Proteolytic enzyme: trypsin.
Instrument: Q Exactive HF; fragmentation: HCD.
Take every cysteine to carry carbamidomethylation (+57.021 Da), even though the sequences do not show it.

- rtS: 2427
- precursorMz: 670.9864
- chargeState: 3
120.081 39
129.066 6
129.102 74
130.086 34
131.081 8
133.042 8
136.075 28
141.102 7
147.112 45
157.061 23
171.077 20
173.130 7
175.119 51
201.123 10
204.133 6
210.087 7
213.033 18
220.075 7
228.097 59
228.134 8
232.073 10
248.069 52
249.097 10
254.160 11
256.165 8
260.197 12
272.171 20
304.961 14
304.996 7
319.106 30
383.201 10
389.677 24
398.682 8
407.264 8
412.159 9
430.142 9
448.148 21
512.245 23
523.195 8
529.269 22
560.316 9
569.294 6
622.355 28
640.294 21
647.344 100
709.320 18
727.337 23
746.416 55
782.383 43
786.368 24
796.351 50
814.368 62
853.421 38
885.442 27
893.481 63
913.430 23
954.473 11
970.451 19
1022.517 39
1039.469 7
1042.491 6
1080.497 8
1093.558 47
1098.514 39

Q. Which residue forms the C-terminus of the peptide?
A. The residue is lysine (K).

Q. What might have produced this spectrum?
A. RPEEQSSVGSTACTNFLK
Estimated probability: 99%
Lower-ranked matches: -

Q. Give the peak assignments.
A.
120.081 imm(F)
129.102 y(1)-H2O
130.086 y(1)-NH3
133.042 imm(C(cam))
147.112 y(1)
204.133 y(3)²⁺
254.160 b(2)
260.197 y(2)
383.201 b(3)
398.682 b(7)-H2O²⁺
407.264 y(3)
512.245 b(4)
523.195 int CTNF
622.355 y(5)
640.294 b(5)
709.320 b(6)-H2O
727.337 b(6)
782.383 y(6)
786.368 a(7)
796.351 b(7)-H2O
814.368 b(7)
853.421 y(7)
885.442 a(8)
913.430 b(8)
954.473 y(8)
970.451 b(9)
1039.469 b(10)-H2O
1080.497 y(10)-H2O
1098.514 y(10)
Probably mixed in: SCAEFVSGSQLR (2+), giving y(1) 175.119, b(2) 248.069, b(3) 319.106, b(4) 448.148, y(5) 560.316, y(6) 647.344, y(7) 746.416, y(8) 893.481, y(9) 1022.517, y(10) 1093.558